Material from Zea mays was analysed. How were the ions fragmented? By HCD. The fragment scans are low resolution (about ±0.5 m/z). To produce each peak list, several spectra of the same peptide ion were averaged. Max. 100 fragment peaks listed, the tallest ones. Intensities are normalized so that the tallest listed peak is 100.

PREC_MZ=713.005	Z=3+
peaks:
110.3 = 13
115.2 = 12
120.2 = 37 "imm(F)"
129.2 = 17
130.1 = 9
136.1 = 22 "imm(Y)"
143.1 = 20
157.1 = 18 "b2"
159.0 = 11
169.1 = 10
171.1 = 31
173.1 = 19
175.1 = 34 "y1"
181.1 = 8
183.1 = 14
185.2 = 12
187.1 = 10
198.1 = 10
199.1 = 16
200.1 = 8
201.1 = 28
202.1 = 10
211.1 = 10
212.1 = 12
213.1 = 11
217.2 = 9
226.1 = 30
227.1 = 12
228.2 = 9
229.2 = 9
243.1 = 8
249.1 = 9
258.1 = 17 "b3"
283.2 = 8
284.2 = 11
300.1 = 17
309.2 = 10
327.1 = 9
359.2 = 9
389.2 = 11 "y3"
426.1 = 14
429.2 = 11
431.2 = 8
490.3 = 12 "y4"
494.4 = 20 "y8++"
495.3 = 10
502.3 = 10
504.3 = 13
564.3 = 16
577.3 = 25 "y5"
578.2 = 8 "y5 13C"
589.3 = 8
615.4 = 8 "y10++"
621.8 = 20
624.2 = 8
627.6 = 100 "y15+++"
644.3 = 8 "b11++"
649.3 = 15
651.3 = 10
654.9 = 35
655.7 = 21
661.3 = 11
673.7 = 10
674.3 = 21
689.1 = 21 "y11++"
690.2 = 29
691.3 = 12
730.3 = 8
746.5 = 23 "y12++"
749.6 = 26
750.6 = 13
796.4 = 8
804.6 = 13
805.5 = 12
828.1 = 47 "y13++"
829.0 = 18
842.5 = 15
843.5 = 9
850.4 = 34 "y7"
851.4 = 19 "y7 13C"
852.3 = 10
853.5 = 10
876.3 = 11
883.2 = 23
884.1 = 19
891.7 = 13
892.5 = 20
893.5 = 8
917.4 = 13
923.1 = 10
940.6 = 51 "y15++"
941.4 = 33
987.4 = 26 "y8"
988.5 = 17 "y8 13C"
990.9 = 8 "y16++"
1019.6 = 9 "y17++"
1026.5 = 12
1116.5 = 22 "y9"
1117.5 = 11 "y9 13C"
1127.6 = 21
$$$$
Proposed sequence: VGTPQYDFIEHC[Carbamidomethyl]LSTVDR 99%
Modified residues: carbamidomethylation on C12; Formula: C93H141N25O31S; Monoisotopic mass: 2135.9946 Da; Intensity explained: 37%; Bond coverage: 14 of 17; Stretches of unproven order: P4-Q5, C12-L13, V16-D17